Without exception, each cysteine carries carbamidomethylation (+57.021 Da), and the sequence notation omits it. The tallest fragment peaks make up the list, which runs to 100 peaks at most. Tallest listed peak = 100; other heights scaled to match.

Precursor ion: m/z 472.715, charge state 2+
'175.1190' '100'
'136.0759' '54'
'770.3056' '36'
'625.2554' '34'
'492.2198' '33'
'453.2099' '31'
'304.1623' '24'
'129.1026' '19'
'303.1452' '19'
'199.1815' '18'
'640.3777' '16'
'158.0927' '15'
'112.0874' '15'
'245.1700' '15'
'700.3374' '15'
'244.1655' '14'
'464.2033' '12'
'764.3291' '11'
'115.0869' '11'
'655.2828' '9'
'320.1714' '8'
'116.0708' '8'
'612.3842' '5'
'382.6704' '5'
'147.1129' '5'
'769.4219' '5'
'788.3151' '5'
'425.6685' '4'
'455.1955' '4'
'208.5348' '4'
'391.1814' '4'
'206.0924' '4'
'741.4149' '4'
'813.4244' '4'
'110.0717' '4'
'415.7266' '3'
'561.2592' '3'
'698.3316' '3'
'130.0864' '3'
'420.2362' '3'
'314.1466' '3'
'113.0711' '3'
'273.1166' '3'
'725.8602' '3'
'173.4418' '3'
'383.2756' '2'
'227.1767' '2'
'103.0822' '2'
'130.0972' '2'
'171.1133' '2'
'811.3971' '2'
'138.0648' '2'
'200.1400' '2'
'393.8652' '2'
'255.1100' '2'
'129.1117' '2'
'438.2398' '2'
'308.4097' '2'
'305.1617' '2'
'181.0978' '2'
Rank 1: YRGDYDR 0.95
Chemical formula: C40H57N13O14
Calculated mass: 943.4148 Da
Intensity explained: 62%
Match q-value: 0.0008
Species: Homo sapiens
Precursor neutral mass: 943.415 Da
Residues the ladder does not order: G3-D4
Fragment assignments: 175.1190 = y1 | 136.0759 = imm Y | 770.3056 = b6 | 625.2554 = y5 | 492.2198 = b4 | 453.2099 = y3 | 303.1452 = b2-17 | 158.0927 = y1-17 | 112.0874 = imm R-17 | 464.2033 = parent-17^2 | 764.3291 = y6-17 | 655.2828 = b5 | 320.1714 = b2 | 382.6704 = y6-17^2 | 391.1814 = y6^2 | 273.1166 = y2-17 | 129.1117 = imm R

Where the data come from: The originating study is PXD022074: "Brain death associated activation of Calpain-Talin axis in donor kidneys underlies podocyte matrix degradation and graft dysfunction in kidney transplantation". The sample under study is from Homo sapiens. Sample details: run type: fraction series; material: kidney cortex biopsy, pooled; fraction: gel slice 07. The digesting enzyme was trypsin. For these measurements the instrument was Q Exactive HF.